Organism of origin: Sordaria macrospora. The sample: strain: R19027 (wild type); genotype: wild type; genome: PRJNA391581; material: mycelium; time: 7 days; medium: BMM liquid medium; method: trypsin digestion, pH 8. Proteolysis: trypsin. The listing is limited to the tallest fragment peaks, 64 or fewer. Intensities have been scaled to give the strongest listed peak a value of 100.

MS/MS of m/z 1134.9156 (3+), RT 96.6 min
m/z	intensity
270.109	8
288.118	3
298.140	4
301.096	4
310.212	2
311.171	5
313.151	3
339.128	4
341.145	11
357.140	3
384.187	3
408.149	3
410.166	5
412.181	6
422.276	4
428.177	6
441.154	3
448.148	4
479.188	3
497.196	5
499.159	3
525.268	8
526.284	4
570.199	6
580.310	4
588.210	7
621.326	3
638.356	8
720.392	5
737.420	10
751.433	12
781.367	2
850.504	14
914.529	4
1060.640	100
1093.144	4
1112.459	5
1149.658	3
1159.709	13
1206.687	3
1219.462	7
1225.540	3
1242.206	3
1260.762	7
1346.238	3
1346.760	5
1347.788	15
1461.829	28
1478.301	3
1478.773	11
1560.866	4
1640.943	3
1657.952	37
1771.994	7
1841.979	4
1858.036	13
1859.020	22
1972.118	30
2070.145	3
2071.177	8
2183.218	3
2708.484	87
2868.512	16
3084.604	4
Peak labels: none made
Peptide candidates: not identified